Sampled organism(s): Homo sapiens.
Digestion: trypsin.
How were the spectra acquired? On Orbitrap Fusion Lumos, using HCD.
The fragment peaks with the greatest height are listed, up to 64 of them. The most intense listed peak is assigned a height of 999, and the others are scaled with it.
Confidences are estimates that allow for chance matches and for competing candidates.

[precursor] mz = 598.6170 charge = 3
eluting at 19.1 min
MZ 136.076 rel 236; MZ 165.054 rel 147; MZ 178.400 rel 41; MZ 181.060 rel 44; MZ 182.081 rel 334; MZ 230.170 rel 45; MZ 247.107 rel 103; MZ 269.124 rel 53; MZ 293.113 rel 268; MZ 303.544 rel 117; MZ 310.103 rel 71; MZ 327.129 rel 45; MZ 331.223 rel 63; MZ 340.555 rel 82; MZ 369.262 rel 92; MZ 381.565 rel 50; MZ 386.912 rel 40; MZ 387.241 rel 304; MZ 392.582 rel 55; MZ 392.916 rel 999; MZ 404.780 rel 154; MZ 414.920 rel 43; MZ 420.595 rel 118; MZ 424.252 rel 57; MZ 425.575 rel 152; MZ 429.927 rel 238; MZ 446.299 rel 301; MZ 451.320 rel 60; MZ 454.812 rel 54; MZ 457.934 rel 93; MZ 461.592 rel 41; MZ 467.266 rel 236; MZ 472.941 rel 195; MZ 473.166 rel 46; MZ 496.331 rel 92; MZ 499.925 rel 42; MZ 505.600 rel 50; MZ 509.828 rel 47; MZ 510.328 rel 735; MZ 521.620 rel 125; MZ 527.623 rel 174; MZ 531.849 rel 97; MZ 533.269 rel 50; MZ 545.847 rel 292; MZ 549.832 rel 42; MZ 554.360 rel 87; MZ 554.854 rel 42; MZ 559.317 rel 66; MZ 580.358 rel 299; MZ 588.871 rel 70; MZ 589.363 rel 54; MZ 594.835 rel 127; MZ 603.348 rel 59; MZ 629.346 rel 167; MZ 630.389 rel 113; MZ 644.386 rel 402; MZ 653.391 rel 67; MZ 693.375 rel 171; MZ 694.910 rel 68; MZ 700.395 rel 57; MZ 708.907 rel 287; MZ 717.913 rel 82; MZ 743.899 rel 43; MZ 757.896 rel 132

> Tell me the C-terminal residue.
Y = tyrosine.

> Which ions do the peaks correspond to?
510.328: b4-H3PO4 2+; 182.081: y1; 446.299: b3-H3PO4 2+; 545.847: b5-H3PO4 2+; 293.113: y2-H2O; 136.076: imm Y; 693.375: b7-H3PO4 2+; 629.346: b6-H3PO4 2+; 404.780: b2 2+; 757.896: b8-H3PO4 2+; 594.835: b5 2+; 369.262: b1 2+; 559.317: b4 2+

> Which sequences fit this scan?
* [+304.2071]-K[+304.2071]AT[+79.9663]QAS[+79.9663]QEY (99%)

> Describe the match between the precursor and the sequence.
The mass error is -0.2 ppm, as the calculated m/z is 598.6171.

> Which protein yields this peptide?
Histone H2AX (H2AX, P16104), residues 135 to 143.